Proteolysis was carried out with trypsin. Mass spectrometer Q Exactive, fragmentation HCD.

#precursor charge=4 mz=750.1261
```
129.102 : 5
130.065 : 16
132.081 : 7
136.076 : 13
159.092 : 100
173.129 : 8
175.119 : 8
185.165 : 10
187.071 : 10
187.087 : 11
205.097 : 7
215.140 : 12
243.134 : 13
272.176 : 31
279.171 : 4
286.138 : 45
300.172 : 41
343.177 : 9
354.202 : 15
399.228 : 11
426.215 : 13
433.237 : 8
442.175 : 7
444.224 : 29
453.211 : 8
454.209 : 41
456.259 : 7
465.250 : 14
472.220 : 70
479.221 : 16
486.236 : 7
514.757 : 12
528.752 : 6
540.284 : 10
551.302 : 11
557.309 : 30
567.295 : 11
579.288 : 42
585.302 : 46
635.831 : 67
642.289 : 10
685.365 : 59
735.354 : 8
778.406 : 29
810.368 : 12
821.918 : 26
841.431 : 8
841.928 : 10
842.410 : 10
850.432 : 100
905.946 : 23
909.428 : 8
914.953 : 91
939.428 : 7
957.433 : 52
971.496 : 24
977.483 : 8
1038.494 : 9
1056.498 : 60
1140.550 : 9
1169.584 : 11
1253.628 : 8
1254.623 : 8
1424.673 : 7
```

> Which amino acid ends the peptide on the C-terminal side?
It is arginine (R).

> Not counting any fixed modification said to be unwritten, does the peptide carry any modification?
Yes, report deamidation on N2 and deamidation on N8.

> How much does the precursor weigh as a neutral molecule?
Neutral mass = 4 × (m/z − 1.00728) = 2996.475 Da.

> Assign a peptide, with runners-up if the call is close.
FN[+0.9840]EIHSLN[+0.9840]VLEGSWVLYELSNYRGR 95%

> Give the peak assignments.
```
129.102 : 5 n/a
130.065 : 16 n/a
132.081 : 7 n/a
136.076 : 13 imm Y
159.092 : 100 imm W
173.129 : 8 n/a
175.119 : 8 y1
185.165 : 10 n/a
187.071 : 10 int. EG
187.087 : 11 n/a
205.097 : 7 n/a
215.140 : 12 int. EI-28
243.134 : 13 int. EI
272.176 : 31 n/a
279.171 : 4 n/a
286.138 : 45 n/a
300.172 : 41 n/a
343.177 : 9 n/a
354.202 : 15 n/a
399.228 : 11 n/a
426.215 : 13 n/a
433.237 : 8 y7^2
442.175 : 7 n/a
444.224 : 29 n/a
453.211 : 8 int. HSLN[+0.9840]
454.209 : 41 n/a
456.259 : 7 n/a
465.250 : 14 n/a
472.220 : 70 n/a
479.221 : 16 b8^2
486.236 : 7 n/a
514.757 : 12 n/a
528.752 : 6 b9^2
540.284 : 10 n/a
551.302 : 11 y4
557.309 : 30 n/a
567.295 : 11 y14^3
579.288 : 42 y9^2
585.302 : 46 n/a
635.831 : 67 y10^2
642.289 : 10 b5
685.365 : 59 y11^2
735.354 : 8 y6-17
778.406 : 29 y12^2
810.368 : 12 n/a
821.918 : 26 y13^2
841.431 : 8 y14-18^2
841.928 : 10 y14-18^2 iso1
842.410 : 10 b7
850.432 : 100 y14^2
905.946 : 23 y15-18^2
909.428 : 8 n/a
914.953 : 91 y15^2
939.428 : 7 b8-18
957.433 : 52 b8
971.496 : 24 y16^2
977.483 : 8 y8-17
1038.494 : 9 b9-18
1056.498 : 60 b9
1140.550 : 9 y9-17
1169.584 : 11 b10
1253.628 : 8 y10-17
1254.623 : 8 y10-17 iso1
1424.673 : 7 b13-18
```